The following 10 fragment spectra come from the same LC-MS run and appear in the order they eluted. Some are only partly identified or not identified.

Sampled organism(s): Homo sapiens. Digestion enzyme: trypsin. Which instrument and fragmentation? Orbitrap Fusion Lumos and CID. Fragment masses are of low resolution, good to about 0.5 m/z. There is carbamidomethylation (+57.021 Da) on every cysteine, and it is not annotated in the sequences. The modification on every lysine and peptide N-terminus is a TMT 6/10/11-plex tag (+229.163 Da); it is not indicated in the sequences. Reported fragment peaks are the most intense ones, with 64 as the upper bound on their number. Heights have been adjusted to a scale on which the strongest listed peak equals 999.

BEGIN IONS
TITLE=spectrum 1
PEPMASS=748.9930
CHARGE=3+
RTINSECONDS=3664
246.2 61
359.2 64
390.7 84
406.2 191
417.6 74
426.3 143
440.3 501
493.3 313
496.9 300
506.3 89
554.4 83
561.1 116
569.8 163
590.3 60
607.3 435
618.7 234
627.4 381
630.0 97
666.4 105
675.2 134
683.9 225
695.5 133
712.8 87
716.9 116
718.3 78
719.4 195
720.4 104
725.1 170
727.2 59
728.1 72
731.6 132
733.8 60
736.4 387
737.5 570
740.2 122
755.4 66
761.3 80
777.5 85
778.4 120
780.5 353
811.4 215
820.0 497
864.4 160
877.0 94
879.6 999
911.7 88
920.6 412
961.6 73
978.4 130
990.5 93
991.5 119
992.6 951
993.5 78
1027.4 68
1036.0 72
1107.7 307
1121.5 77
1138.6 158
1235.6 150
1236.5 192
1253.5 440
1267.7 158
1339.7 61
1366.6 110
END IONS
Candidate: EFCNVIDCNQENSCAR
Chance of being right: 99%
Calculated monoisotopic mass: 2243.9561 Da; Intensity explained: 74%; Species: Homo sapiens; Neutral mass: 2243.957 Da
Assigned peaks: 246.2 is y2, 406.2 is y3, 493.3 is y4, 607.3 is y5, 736.4 is y6, 864.4 is y7, 978.4 is y8, 1138.6 is y9, 569.8 is y9++, 1253.5 is y10, 627.4 is y10++, 1366.6 is y11, 683.9 is y11++, 359.2 is b1, 506.3 is b2, 666.4 is b3, 780.5 is b4, 879.6 is b5, 440.3 is b5++, 992.6 is b6, 496.9 is b6++, 1107.7 is b7, 554.4 is b7++, 1267.7 is b8, 755.4 is b10++, 820.0 is b11++, 877.0 is b12++, 920.6 is b13++, 1036.0 is b15++, 590.3 is y5-NH3, 718.3 is y6-H2O, 719.4 is y6-NH3, 961.6 is y8-NH3, 1121.5 is y9-NH3, 1236.5 is y10-NH3, 911.7 is b13-H2O++, 991.5 is b14-H2O++, 720.4 is y6-NH3 M+1, 993.5 is b6 M+1

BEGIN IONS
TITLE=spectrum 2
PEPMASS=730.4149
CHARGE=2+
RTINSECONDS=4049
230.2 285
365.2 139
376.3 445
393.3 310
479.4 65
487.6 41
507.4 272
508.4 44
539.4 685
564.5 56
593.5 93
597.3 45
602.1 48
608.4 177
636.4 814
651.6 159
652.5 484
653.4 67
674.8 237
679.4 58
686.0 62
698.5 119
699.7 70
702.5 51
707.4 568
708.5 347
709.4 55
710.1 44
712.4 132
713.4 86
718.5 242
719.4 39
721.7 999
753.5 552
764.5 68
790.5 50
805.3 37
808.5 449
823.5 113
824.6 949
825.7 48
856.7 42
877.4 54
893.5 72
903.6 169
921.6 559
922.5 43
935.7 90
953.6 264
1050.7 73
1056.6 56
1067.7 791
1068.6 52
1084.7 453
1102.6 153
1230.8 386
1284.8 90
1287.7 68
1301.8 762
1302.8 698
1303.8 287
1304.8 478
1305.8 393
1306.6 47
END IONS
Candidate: YNEATLYK
Chance of being right: 99%
Calculated monoisotopic mass: 1458.8124 Da; Intensity explained: 62%; Species: Homo sapiens; Neutral mass: 1458.815 Da
Assigned peaks: 376.3 is y1, 539.4 is y2, 652.5 is y3, 753.5 is y4, 824.6 is y5, 953.6 is y6, 1067.7 is y7, 393.3 is b1, 507.4 is b2, 636.4 is b3, 707.4 is b4, 808.5 is b5, 921.6 is b6, 1084.7 is b7, 935.7 is y6-H2O, 1050.7 is y7-NH3, 790.5 is b5-H2O, 903.6 is b6-H2O, 365.2 is a1, 479.4 is a2, 608.4 is a3, 679.4 is a4, 893.5 is a6, 1056.6 is a7, 721.7 is parent-H2O++, 508.4 is b2 M+1, 653.4 is y3 M+1, 825.7 is y5 M+1, 922.5 is b6 M+1, 1068.6 is y7 M+1

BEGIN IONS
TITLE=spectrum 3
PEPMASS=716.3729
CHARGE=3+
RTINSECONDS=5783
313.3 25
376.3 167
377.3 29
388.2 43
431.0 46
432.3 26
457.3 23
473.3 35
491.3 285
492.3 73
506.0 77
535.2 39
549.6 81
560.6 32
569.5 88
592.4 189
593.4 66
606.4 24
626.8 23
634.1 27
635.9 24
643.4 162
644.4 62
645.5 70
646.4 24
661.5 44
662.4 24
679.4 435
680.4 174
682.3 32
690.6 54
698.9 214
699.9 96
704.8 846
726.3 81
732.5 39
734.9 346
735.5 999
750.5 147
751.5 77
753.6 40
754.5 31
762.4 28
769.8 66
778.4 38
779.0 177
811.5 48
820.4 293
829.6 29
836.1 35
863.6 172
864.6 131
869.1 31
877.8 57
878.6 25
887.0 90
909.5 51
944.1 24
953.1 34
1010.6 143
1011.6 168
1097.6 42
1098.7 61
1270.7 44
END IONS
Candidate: VQSTAFFSGDQASTDK
Chance of being right: 99%
Calculated monoisotopic mass: 2146.0948 Da; Intensity explained: 38%; Species: Homo sapiens; Neutral mass: 2146.097 Da
Assigned peaks: 376.3 is y1, 491.3 is y2, 592.4 is y3, 679.4 is y4, 750.5 is y5, 569.5 is y9++, 457.3 is b2, 645.5 is b4, 863.6 is b6, 1010.6 is b7, 1097.6 is b8, 549.6 is b8++, 734.9 is b12++, 661.5 is y4-H2O, 732.5 is y5-H2O, 377.3 is y1 M+1, 492.3 is y2 M+1, 593.4 is y3 M+1, 646.4 is b4 M+1, 680.4 is y4 M+1, 751.5 is y5 M+1

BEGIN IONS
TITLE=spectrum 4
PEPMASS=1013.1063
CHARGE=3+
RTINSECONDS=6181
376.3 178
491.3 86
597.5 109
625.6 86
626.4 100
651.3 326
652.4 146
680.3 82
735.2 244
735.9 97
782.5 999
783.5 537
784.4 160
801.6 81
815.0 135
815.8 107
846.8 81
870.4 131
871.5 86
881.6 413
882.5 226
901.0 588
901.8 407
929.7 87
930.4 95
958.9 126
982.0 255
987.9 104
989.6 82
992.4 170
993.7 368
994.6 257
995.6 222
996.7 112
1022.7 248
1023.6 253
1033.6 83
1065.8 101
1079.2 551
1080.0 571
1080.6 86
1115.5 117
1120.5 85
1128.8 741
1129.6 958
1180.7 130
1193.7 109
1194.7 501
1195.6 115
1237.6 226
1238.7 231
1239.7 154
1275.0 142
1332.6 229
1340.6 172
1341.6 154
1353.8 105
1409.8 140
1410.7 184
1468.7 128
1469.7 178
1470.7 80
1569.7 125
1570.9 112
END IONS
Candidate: QMHEDYCFQCGDGGELVMCDK
Chance of being right: 99%
Calculated monoisotopic mass: 3036.2950 Da; Intensity explained: 51%; Species: Homo sapiens; Neutral mass: 3036.297 Da
Assigned peaks: 376.3 is y1, 491.3 is y2, 651.3 is y3, 782.5 is y4, 881.6 is y5, 994.6 is y6, 1180.7 is y8, 1237.6 is y9, 1409.8 is y11, 1569.7 is y12, 1275.0 is y19++, 626.4 is b3, 870.4 is b5, 1033.6 is b6, 1193.7 is b7, 597.5 is b7++, 1468.7 is b9, 815.0 is b10++, 901.0 is b12++, 929.7 is b13++, 1022.7 is b15++, 1079.2 is b16++, 1128.8 is b17++, 1340.6 is b8 or y20++, 652.4 is y3 M+1, 783.5 is y4 M+1, 871.5 is b5 M+1, 882.5 is y5 M+1, 1570.9 is y12 M+1

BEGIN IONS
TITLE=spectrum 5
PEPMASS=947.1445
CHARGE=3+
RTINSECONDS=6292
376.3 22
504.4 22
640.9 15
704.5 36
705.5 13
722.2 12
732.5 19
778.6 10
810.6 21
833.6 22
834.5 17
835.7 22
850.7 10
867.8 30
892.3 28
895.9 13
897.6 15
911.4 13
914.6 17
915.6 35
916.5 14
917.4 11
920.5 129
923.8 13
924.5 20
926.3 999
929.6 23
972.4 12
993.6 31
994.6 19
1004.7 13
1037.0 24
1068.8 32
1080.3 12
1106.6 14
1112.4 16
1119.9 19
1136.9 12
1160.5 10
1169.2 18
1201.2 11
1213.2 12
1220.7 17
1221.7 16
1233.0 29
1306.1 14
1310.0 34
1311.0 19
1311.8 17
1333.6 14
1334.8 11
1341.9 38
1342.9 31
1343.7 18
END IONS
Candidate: GEM[Oxidation]SRPGEVCSALNLCESLQK
Chance of being right: 90%
Calculated monoisotopic mass: 2838.4080 Da; Intensity explained: 12%; Species: Homo sapiens; Neutral mass: 2838.412 Da
Assigned peaks: 376.3 is y1, 504.4 is y2, 704.5 is y4, 833.6 is y5, 993.6 is y6, 810.6 is b13++, 1068.8 is b17++, 1233.0 is b20++, 705.5 is y4 M+1, 994.6 is y6 M+1

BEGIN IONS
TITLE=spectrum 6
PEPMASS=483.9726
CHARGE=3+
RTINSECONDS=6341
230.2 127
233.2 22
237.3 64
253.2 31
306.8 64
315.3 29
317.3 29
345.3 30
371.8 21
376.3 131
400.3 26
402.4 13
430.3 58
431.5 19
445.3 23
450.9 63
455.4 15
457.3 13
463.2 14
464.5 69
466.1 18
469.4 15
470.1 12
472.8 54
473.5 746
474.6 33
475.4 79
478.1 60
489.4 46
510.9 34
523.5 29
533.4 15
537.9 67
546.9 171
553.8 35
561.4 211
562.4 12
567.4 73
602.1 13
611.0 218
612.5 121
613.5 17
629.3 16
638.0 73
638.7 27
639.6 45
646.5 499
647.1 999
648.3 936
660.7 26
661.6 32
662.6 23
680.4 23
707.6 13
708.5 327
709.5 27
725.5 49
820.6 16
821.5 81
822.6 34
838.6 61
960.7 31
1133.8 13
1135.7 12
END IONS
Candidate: SLMFIRPK
Chance of being right: 99%
Calculated monoisotopic mass: 1448.8943 Da; Intensity explained: 35%; Species: Homo sapiens; Neutral mass: 1448.896 Da
Assigned peaks: 376.3 is y1, 473.5 is y2, 237.3 is y2++, 315.3 is y3++, 371.8 is y4++, 445.3 is y5++, 510.9 is y6++, 1133.8 is y7, 567.4 is y7++, 317.3 is b1, 430.3 is b2, 561.4 is b3, 708.5 is b4, 821.5 is b5, 489.4 is b6++, 537.9 is b7++, 612.5 is y3-NH3, 431.5 is b2 M+1, 474.6 is y2 M+1, 562.4 is b3 M+1, 613.5 is y3-NH3 M+1, 709.5 is b4 M+1, 822.6 is b5 M+1

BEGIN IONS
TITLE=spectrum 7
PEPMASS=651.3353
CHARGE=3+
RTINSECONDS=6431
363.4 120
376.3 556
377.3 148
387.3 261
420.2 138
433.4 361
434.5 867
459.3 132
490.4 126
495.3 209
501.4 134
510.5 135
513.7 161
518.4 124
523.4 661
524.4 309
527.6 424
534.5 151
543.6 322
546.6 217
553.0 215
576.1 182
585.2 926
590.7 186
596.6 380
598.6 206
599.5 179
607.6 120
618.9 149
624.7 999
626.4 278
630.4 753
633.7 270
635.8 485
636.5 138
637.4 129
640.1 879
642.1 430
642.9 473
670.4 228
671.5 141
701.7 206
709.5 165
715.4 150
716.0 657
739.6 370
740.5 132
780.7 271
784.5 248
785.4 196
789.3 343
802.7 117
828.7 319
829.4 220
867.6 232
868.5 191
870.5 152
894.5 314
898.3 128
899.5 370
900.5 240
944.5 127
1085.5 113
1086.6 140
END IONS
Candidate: QHMLQWDNFM[Oxidation]K
Chance of being right: 99%
Calculated monoisotopic mass: 1950.9850 Da; Intensity explained: 40%; Species: Homo sapiens; Neutral mass: 1950.984 Da
Assigned peaks: 376.3 is y1, 523.4 is y2, 670.4 is y3, 784.5 is y4, 899.5 is y5, 1085.5 is y6, 543.6 is y6++, 607.6 is y7++, 495.3 is b2, 626.4 is b3, 739.6 is b4, 867.6 is b5, 434.5 is b5++, 527.6 is b6++, 585.2 is b7++, 642.1 is b8++, 715.4 is b9++, 518.4 is b6-H2O++, 377.3 is y1 M+1, 524.4 is y2 M+1, 740.5 is b4 M+1, 900.5 is y5 M+1

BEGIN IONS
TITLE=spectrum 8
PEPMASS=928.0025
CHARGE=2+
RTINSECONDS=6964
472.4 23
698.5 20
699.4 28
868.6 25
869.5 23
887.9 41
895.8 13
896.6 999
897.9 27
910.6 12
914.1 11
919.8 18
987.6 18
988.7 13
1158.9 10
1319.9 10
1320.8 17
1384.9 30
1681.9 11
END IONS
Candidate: GNAPEGLPQLM[Oxidation]EVVR
Chance of being right: 60%
Neutral mass: 1853.990 Da
Assigned peaks: 472.4 is b3, 698.5 is b5, 868.6 is b7

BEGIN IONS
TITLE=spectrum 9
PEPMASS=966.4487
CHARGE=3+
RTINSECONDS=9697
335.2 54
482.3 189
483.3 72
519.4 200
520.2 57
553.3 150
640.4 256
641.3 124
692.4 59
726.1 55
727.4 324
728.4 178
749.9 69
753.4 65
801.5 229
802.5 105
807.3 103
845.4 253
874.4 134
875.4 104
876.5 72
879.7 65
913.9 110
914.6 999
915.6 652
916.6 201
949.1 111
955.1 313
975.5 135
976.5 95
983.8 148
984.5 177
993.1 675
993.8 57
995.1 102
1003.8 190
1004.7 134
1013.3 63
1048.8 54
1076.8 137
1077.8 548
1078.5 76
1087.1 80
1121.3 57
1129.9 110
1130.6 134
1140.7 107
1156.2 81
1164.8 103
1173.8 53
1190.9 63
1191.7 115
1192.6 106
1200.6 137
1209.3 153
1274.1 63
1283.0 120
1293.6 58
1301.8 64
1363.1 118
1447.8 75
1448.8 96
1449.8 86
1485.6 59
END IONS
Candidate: STTPGGALPECFGTTDTTFSSAFCR
Chance of being right: 99%
Calculated monoisotopic mass: 2896.3210 Da; Intensity explained: 48%; Species: Homo sapiens; Neutral mass: 2896.324 Da
Assigned peaks: 335.2 is y2, 482.3 is y3, 553.3 is y4, 640.4 is y5, 727.4 is y6, 874.4 is y7, 975.5 is y8, 1191.7 is y10, 726.1 is y13++, 879.7 is y15++, 519.4 is b3, 801.5 is b7, 914.6 is b8, 1140.7 is b10, 1447.8 is b12, 1129.9 is b20++, 1003.8 is b18-H2O++, 483.3 is y3 M+1, 520.2 is b3 M+1, 641.3 is y5 M+1, 728.4 is y6 M+1, 802.5 is b7 M+1, 915.6 is b8 M+1, 976.5 is y8 M+1, 1192.6 is y10 M+1

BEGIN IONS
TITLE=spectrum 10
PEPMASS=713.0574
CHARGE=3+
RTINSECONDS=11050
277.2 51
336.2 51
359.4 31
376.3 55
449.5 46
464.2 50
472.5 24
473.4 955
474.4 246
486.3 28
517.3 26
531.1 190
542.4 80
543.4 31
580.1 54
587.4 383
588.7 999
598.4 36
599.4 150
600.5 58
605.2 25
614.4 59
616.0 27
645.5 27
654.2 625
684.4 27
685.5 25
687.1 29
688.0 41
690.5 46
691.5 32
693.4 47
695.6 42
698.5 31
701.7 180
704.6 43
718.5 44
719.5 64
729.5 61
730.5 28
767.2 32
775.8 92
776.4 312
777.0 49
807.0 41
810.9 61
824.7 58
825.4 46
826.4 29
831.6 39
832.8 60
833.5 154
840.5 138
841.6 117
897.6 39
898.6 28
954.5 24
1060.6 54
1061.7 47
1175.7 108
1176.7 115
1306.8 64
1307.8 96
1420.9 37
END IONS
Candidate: QQLLQGYDMLMNPK
Chance of being right: 99%
Calculated monoisotopic mass: 2136.1477 Da; Intensity explained: 65%; Species: Homo sapiens; Neutral mass: 2136.150 Da
Assigned peaks: 376.3 is y1, 473.4 is y2, 587.4 is y3, 718.5 is y4, 831.6 is y5, 486.3 is b2, 599.4 is b3, 840.5 is b5, 897.6 is b6, 1060.6 is b7, 531.1 is b7++, 1175.7 is b8, 588.7 is b8++, 1306.8 is b9, 654.2 is b9++, 775.8 is b11++, 701.7 is b10-H2O++, 474.4 is y2 M+1, 600.5 is b3 M+1, 898.6 is b6 M+1